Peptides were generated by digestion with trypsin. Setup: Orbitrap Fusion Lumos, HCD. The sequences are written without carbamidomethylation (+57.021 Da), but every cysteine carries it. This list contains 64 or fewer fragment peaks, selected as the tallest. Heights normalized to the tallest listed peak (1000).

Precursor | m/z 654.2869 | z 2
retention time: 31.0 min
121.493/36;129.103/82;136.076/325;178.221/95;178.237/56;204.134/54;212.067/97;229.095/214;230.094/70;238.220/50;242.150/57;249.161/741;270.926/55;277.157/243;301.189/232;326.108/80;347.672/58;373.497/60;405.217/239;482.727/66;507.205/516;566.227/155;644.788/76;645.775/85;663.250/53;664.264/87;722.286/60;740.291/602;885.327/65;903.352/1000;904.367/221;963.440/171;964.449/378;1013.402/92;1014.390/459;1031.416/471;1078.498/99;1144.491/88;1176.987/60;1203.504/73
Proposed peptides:
- YLQYSSSCN[Deamidated]GK 0.95
Formula: C55H82N14O21S
Calculated monoisotopic mass: 1306.5500 Da
Precursor mass error: +7.1 ppm
Intensity explained: 69%
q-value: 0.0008
Precursor neutral mass: 1306.559 Da
Order not shown by the fragments: S7-N9, G10-K11
Explained peaks:
- y2, 204.134
- y5, 566.227
- y7, 740.291
- y8, 903.352
- y9, 1031.416
- y10, 1144.491
- b2, 277.157
- b3, 405.217
- y1-H2O, 129.103
- y7-H2O, 722.286
- y8-H2O, 885.327
- y9-H2O, 1013.402
- y9-NH3, 1014.390
- y9-H2O(2+), 507.205
- a2, 249.161
- p-NH3(2+), 645.775
- internal-LQ, 242.150
- imm Y, 136.076